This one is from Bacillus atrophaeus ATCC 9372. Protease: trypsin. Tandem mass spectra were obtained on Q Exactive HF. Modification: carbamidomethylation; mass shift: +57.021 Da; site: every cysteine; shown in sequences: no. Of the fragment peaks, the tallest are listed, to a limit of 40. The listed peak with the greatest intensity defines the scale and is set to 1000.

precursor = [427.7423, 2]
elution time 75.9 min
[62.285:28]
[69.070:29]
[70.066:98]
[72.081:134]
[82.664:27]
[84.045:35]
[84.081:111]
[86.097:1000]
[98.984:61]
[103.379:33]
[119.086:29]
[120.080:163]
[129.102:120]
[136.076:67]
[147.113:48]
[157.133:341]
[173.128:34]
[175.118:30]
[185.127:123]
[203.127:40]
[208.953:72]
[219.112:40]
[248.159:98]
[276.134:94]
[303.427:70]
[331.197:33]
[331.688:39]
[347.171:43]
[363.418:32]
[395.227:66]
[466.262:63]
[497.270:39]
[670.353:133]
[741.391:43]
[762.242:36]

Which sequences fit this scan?
LAGFAFTK, 0.99

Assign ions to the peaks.
86.10 imm L/I, 157.13 a2, 120.08 imm F, 670.35 y6, 185.13 b2, 129.10 y1-H2O, 84.08 imm K-NH3, 248.16 y2, 276.13 int. AGF, 395.23 y3, 466.26 y4, 147.11 y1, 741.39 y7, 347.17 int. AGFA, 219.11 int. FA

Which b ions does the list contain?
b2.

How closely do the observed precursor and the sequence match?
Error +0.3 ppm vs. calculated m/z 427.7422.